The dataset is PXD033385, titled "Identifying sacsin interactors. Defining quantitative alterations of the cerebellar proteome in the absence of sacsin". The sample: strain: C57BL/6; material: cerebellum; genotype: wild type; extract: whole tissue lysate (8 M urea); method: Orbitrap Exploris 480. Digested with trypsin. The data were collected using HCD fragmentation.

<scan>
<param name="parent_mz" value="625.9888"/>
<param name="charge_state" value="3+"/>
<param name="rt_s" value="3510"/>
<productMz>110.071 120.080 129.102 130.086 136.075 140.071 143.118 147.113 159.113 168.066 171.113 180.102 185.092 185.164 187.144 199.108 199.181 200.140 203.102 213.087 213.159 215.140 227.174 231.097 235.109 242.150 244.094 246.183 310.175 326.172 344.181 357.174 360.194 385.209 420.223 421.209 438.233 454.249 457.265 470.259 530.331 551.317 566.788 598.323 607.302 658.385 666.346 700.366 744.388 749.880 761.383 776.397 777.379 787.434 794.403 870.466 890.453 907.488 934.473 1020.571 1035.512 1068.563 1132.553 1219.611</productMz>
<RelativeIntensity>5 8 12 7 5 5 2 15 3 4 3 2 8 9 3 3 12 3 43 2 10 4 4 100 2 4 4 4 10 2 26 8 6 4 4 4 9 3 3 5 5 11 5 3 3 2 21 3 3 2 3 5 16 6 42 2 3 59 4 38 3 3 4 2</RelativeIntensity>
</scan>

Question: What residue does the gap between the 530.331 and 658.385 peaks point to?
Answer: A gap of 128.054 fits glutamine (Q), residue mass 128.059.

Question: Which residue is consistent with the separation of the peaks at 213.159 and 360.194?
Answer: A difference of 147.035 is observed; it matches methionine (M) with oxidation, residue mass 147.035.

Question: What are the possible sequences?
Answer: VLM(ox)PSLSPTM(ox)EQGNIVK
Match confidence: confident, 99%

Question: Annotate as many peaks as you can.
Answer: 147.113 (y1+), 129.102 (y1-H2O+), 213.159 (b2+), 185.164 (a2+), 130.086 (y1-NH3+), 787.434 (y7+), 360.194 (b3+), 566.788 (y10++), 530.331 (y5+), 1132.553 (y10+), 246.183 (y2+), 385.209 (y7-H2O++), 934.473 (y8+), 1068.563 (y10-CH4SO+), 1035.512 (y9+), 744.388 (b7+), 749.880 (y14-H2O++), 1219.611 (y11+), 658.385 (y6+), 870.466 (y8-CH4SO+)